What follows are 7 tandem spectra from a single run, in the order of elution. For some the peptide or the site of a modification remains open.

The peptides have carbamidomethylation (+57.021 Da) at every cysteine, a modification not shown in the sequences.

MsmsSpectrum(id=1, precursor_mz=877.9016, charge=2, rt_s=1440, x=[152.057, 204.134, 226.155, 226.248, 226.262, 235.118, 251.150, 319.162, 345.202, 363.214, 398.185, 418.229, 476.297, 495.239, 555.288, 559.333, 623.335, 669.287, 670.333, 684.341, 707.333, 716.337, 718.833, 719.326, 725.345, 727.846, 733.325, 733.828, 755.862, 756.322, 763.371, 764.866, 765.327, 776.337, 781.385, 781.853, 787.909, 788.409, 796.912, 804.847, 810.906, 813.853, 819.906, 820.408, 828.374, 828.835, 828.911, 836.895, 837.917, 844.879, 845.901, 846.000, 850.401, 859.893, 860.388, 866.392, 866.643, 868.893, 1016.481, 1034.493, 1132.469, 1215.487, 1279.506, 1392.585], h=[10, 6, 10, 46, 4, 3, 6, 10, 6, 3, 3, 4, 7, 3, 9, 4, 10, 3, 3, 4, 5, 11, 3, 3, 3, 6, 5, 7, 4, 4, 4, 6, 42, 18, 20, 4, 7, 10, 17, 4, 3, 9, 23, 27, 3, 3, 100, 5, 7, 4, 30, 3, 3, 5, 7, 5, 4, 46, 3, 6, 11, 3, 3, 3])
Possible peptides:
1) KPHLM(ox)PSS(ph)PEHVDGK: strong
2) KPHLM(ox)PS(ph)SPEHVDGK: very weak
The fragments leave the site open.
Elemental formula: C72H116N21O26PS
Share of listed intensity explained: 66%
Precursor neutral mass: 1753.789 Da
Fragment annotation for the first candidate: 204.13 is y2; 226.16 is b2; 235.12 is internal-PH; 251.15 is internal-HL; 319.16 is y3; 345.20 is b3-H2O; 363.21 is b3; 398.19 is internal-HLM(ox); 418.23 is y4; 476.30 is b4; 495.24 is internal-PHLM(ox); 555.29 is y5; 559.33 is b5-CH4SO; 623.34 is b5; 669.29 is b11++; 716.34 is y13-H3PO4++; 733.33 is y13-CH4SO++; 733.83 is y13-CH4SO++ 13C; 755.86 is b14-H3PO4++; 756.32 is y13-H2O++; 763.37 is y7-H2O; 764.87 is y14-H3PO4++; 765.33 is y13++; 776.34 is b13++; 781.39 is y7; 781.85 is y14-CH4SO++; 804.85 is b14++; 813.85 is y14++; 828.91 is parent-H3PO4++; 845.90 is parent-CH4SO++; 850.40 is y8-H3PO4; 868.89 is parent-H2O++; 1034.49 is y10-H3PO4; 1132.47 is y10; 1279.51 is y11; 1392.59 is y12

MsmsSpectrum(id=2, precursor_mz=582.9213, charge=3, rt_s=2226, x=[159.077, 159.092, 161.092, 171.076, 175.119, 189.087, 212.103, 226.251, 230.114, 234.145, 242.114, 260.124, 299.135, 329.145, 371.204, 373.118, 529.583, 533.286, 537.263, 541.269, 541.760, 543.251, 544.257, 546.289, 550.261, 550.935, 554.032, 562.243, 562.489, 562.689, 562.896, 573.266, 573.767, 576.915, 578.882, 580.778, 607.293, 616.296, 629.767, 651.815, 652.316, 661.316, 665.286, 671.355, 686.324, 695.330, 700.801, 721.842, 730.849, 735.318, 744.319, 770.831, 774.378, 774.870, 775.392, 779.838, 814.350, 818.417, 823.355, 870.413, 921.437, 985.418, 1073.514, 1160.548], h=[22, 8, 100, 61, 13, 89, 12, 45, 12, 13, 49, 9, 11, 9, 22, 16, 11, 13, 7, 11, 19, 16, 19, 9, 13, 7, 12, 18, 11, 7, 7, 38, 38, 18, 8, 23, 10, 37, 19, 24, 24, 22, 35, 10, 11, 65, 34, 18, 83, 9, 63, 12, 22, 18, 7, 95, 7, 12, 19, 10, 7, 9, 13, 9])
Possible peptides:
1) TSASAASWS(ph)FKGDHSK: very strong
Elemental formula: C72H108N21O28P
Share of listed intensity explained: 70%
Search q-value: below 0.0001
Precursor neutral mass: 1745.742 Da
Fragment annotation: 159.08 is internal-SA; 159.09 is imm. W; 161.09 is a2; 171.08 is b2-H2O; 189.09 is b2; 212.10 is internal-ASA-H2O; 230.11 is internal-ASA; 234.15 is y2; 242.11 is b3-H2O; 260.12 is b3; 329.15 is b4-H2O; 371.20 is y3; 537.26 is y9-H3PO4++; 543.25 is y5; 550.26 is parent-H3PO4+++; 576.92 is parent-H2O+++; 580.78 is y10-H3PO4++; 616.30 is y11-H3PO4++; 629.77 is y10++; 651.82 is y12-H3PO4++; 652.32 is y12-H3PO4++ 13C; 665.29 is y11++; 695.33 is y13-H3PO4++; 700.80 is y12++; 730.85 is y14-H3PO4++; 735.32 is y13-H2O++; 744.32 is y13++; 770.83 is y14-H2O++; 779.84 is y14++; 814.35 is y15-H2O++; 818.42 is y7; 823.36 is y15++; 985.42 is y8; 1073.51 is y9-H3PO4; 1160.55 is y10-H3PO4

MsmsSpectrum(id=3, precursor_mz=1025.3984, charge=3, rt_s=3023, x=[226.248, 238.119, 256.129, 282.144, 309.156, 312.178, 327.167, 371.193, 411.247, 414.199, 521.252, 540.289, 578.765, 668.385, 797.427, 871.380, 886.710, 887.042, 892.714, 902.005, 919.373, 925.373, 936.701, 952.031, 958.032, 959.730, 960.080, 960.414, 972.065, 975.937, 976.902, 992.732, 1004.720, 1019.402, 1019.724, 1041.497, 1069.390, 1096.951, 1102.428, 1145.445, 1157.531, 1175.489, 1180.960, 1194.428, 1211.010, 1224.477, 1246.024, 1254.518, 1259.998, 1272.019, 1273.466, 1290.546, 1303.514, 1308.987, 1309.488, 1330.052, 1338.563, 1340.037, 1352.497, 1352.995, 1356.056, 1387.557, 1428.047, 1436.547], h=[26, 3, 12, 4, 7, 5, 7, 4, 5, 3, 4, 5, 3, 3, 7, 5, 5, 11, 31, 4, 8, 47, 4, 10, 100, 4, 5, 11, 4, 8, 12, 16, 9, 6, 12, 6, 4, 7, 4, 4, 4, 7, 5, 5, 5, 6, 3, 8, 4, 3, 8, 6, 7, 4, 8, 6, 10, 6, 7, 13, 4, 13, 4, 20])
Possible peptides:
1) TTPASASASYFHTM(ox)S(ph)S(ph)DDEDEKEVHR: weak
2) TTPASASASYFHT(ph)M(ox)SS(ph)DDEDEKEVHR: very weak
3) TTPASASASYFHT(ph)M(ox)S(ph)SDDEDEKEVHR: very weak
4) TTPASASAS(ph)YFHTM(ox)SS(ph)DDEDEKEVHR: very weak
The fragments leave the site open.
Precursor neutral mass: 3073.173 Da
Fragment annotation for the first candidate: 238.12 is internal-PAS-H2O; 256.13 is internal-PAS; 282.14 is b3-H2O; 312.18 is y2; 327.17 is internal-PASA; 371.19 is b4; 411.25 is y3; 414.20 is internal-PASAS; 521.25 is y8++; 540.29 is y4; 578.77 is y9++; 668.39 is y5; 797.43 is y6; 958.03 is y24+++; 992.73 is parent-H3PO4+++; 1019.40 is parent-H2O+++; 1019.72 is parent-NH3+++; 1041.50 is y8; 1069.39 is y16++; 1145.45 is y18-H3PO4++; 1180.96 is y19-H3PO4++; 1194.43 is y18++; 1224.48 is y20-H3PO4++; 1254.52 is y10-NH3; 1260.00 is y21-H3PO4++; 1273.47 is y20++; 1303.51 is y22-H3PO4++; 1308.99 is y21++; 1309.49 is y21++ 13C; 1352.50 is y22++; 1353.00 is y22++ 13C; 1387.56 is y24-H3PO4++; 1436.55 is y24++

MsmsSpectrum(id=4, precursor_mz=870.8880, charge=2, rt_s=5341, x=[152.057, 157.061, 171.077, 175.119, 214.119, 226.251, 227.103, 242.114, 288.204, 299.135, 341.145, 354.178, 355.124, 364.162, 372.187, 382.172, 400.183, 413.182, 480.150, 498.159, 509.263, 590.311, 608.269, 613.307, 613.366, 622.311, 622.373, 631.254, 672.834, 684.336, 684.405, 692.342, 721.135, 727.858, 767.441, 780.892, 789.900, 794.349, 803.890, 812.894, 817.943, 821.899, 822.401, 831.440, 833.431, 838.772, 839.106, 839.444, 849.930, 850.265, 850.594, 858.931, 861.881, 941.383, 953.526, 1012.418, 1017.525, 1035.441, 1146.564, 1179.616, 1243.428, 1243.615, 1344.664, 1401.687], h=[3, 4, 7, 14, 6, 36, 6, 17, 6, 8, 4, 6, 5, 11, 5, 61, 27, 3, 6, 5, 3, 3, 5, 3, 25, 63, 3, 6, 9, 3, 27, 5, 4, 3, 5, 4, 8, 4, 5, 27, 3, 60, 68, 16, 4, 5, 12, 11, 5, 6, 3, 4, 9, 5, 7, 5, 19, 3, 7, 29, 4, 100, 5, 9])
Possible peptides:
1) S(ph)TAGTPEWM(ox)APEVLR: weak
2) ST(ph)AGTPEWM(ox)APEVLR: weak
The fragments leave the site open.
Precursor neutral mass: 1739.761 Da
Fragment annotation for the first candidate: 171.08 is b2-H3PO4; 175.12 is y1; 227.10 is internal-PE; 242.11 is b3-H3PO4; 288.20 is y2; 299.14 is b4-H3PO4; 400.18 is b5-H3PO4; 413.18 is internal-PEW; 480.15 is b5-H2O; 498.16 is b5; 509.26 is y8++; 590.31 is y10-CH4SO++; 613.31 is y10-H2O++; 613.37 is y5; 622.31 is y10++; 631.25 is internal-PEWM(ox)A; 672.83 is y11++; 684.41 is y6; 692.34 is y12-H2O++; 727.86 is y13-H2O++; 767.44 is y7-CH4SO; 821.90 is parent-H3PO4++; 822.40 is parent-H3PO4++ 13C; 831.44 is y7; 861.88 is parent-H2O++; 953.53 is y8-CH4SO; 1017.53 is y8; 1146.56 is y9; 1179.62 is y10-CH4SO; 1243.62 is y10; 1344.66 is y11; 1401.69 is y12

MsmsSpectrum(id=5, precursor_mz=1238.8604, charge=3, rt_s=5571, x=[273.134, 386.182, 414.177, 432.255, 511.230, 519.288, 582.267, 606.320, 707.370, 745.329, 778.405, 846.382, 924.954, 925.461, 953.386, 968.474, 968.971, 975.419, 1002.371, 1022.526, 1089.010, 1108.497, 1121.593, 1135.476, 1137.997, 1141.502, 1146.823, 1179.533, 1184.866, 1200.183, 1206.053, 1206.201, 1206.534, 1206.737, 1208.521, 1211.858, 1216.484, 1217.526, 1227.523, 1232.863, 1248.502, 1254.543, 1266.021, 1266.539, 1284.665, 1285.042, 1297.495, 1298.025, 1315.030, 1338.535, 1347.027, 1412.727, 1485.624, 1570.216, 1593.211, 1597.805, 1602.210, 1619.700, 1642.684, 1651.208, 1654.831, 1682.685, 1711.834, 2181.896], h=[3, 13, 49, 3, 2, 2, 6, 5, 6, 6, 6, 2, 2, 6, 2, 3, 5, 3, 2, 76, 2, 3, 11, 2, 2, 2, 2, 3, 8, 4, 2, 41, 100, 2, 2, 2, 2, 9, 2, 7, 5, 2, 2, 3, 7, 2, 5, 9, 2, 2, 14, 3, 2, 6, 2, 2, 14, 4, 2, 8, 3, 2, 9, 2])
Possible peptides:
1) (ac)-AYHPAYTETMS(ph)M(ox)GGGSSHGGGQQYVPFATSSGSLR: very weak
2) (ac)-AYHPAYTETMSM(ox)GGGS(ph)SHGGGQQYVPFATSSGSLR: very weak
3) (ac)-AYHPAYTETM(ox)SMGGGS(ph)SHGGGQQYVPFATSSGSLR: very weak
4) (ac)-AYHPAYTET(ph)MSM(ox)GGGSSHGGGQQYVPFATSSGSLR: very weak
The fragments leave the site open.
Precursor neutral mass: 3713.559 Da
Fragment annotation for the first candidate: 386.18 is a3; 414.18 is b3; 432.26 is y4; 511.23 is b4; 519.29 is y5; 582.27 is b5; 606.32 is y6; 707.37 is y7; 745.33 is b6; 778.41 is y8; 846.38 is b7; 924.95 is y18++; 925.46 is y9; 953.39 is b18-H3PO4++; 968.47 is y19++; 968.97 is y19++ 13C; 975.42 is b8; 1002.37 is b18++; 1022.53 is y10; 1089.01 is y23-NH3++; 1121.59 is y11; 1146.82 is y33+++; 1206.20 is parent-H3PO4+++; 1206.53 is parent-H3PO4+++ 13C; 1217.53 is parent-CH4SO+++; 1232.86 is parent-H2O+++; 1248.50 is b24-H3PO4++; 1254.54 is y25++; 1284.67 is y12; 1297.50 is b24++; 1298.03 is b25-H3PO4++; 1347.03 is b25++; 1412.73 is y13; 1485.62 is y29++; 1597.81 is y15; 1602.21 is y32-H3PO4++; 1642.68 is y32-NH3++; 1651.21 is y32++; 1654.83 is y16; 1711.83 is y17

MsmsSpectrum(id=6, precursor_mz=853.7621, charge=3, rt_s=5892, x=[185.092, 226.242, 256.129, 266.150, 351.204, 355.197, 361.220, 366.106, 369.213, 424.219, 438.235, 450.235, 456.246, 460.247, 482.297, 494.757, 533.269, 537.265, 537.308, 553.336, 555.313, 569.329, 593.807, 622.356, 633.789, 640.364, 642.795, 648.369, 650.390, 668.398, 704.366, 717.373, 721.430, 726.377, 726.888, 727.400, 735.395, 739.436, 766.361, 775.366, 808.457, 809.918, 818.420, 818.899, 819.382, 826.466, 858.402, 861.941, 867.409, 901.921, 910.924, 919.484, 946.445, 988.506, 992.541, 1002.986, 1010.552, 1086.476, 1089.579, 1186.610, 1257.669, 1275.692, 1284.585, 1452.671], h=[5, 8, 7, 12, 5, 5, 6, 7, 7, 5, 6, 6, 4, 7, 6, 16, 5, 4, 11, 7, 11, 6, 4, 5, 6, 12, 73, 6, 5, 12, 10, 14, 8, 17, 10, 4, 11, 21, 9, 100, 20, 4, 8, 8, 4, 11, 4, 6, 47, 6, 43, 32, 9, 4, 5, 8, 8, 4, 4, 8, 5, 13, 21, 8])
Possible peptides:
1) VSPASILASPSPPAPTS(ph)PSSSSISVR: very strong
Elemental formula: C107H180N29O41P
Share of listed intensity explained: 84%
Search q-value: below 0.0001
Precursor neutral mass: 2558.264 Da
Fragment annotation: 185.09 is internal-SP; 256.13 is internal-SPA; 266.15 is b3-H2O; 355.20 is b4; 361.22 is y3; 366.11 is internal-PTS(ph); 369.21 is internal-PASI; 424.22 is b5-H2O; 450.24 is internal-PSPPA; 460.25 is y9++; 482.30 is internal-PASIL; 494.76 is y10-H3PO4++; 537.31 is b6-H2O; 553.34 is internal-PASILA; 555.31 is b6; 593.81 is y12-H3PO4++; 633.79 is y12-H2O++; 642.80 is y12++; 648.37 is y6; 650.39 is b7-H2O; 668.40 is b7; 721.43 is b8-H2O; 726.38 is y15-H3PO4++; 735.40 is y7; 739.44 is b8; 766.36 is y15-H2O++; 775.37 is y15++; 808.46 is b9-H2O; 818.42 is y17-H3PO4++; 826.47 is b9; 858.40 is y17-H2O++; 861.94 is y18-H3PO4++; 867.41 is y17++; 901.92 is y18-H2O++; 910.92 is y18++; 919.48 is y9; 946.45 is y19++; 988.51 is y10-H3PO4; 992.54 is b11-H2O; 1002.99 is y20++; 1010.55 is b11; 1086.48 is y10; 1186.61 is y12-H3PO4; 1275.69 is b14; 1284.59 is y12; 1452.67 is y14

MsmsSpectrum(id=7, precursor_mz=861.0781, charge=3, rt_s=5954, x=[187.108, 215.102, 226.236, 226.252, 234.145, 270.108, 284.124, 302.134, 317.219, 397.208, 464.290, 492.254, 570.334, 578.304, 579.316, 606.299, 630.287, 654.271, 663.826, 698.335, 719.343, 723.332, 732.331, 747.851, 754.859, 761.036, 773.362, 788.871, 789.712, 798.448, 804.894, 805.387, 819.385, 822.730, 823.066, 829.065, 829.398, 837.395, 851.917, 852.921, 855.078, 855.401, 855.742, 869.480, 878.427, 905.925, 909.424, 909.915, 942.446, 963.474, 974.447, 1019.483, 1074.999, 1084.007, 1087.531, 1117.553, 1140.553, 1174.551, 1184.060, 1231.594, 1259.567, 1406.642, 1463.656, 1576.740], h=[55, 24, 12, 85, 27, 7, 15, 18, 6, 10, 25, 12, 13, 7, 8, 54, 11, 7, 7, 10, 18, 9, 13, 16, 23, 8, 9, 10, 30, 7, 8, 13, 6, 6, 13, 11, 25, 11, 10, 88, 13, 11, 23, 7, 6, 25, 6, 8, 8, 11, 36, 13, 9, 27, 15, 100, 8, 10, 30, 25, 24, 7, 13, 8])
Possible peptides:
1) DVSIENLHQGYTHIFESTFESK: very strong
Elemental formula: C115H169N29O39
Share of listed intensity explained: 40%
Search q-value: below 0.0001
Precursor neutral mass: 2580.212 Da
Fragment annotation: 187.11 is a2; 215.10 is b2; 234.15 is y2; 284.12 is b3-H2O; 302.13 is b3; 397.21 is b4-H2O; 698.34 is y6; 747.85 is b13++; 773.36 is y13++; 789.71 is y20+++; 822.73 is y21+++; 823.07 is y21+++ 13C; 837.40 is y14++; 855.08 is parent-H2O+++; 855.40 is parent-NH3+++; 855.74 is parent-NH3+++ 13C; 905.93 is y15++; 942.45 is b16++; 974.45 is y8; 1019.48 is y17++; 1075.00 is y18-H2O++; 1084.01 is y18++; 1087.53 is y9; 1140.55 is y19++; 1174.55 is b20++; 1184.06 is y20++

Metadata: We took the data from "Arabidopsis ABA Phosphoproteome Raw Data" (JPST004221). Material from Arabidopsis thaliana was analysed. Conditions of this sample: strain: Col-0; genotype: wild type; material: root; treatment: abscisic acid (ABA); dose: 50 µM; time: 0 min; extract: phosphopeptide enrichment (HAMMOC). Protease: trypsin. Measured on Q Exactive (HCD).